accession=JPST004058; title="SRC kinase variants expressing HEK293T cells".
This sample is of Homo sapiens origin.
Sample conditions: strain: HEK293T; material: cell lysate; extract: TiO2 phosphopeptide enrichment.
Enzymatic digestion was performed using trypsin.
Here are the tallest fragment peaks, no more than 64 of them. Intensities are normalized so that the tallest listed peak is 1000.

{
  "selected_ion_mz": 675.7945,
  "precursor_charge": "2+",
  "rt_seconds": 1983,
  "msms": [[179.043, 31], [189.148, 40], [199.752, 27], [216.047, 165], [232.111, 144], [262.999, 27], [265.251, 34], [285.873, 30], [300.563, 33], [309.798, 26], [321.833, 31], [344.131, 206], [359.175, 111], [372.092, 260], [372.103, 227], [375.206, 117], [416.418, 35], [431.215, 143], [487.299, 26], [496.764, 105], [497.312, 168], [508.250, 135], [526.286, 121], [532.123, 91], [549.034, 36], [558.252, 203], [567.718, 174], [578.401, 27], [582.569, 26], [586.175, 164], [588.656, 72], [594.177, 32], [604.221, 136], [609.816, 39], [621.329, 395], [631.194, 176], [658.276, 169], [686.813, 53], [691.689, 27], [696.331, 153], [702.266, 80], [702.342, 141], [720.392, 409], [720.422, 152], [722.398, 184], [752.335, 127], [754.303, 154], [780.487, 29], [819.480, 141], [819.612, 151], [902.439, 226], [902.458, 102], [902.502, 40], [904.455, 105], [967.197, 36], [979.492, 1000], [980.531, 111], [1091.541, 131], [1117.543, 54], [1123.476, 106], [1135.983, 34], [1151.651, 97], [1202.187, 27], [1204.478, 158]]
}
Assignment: Y[Phospho]QC[Carbamidomethyl]VVLTEMK - 0.99
PTMs: phosphorylation on Y1 and carbamidomethylation on C3 | Calculated monoisotopic mass: 1349.5761 Da | Error: -1.2 ppm | Explained intensity: 36% | Bond coverage: 6 of 9 | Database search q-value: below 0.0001 | Source protein: Ubiquitin-like modifier-activating enzyme 6 (UBA6, A0AVT1) | Order taken from the database: Y1-Q2, T7-M9
Peaks accounted for:
- int. C[Carbamidomethyl]VV, 359.175
- b2, 372.092
- y4, 508.250
- b3, 532.123
- y5, 621.329
- b4, 631.194
- y6, 720.392
- y7, 819.480
- y8, 979.492
- b9, 1204.478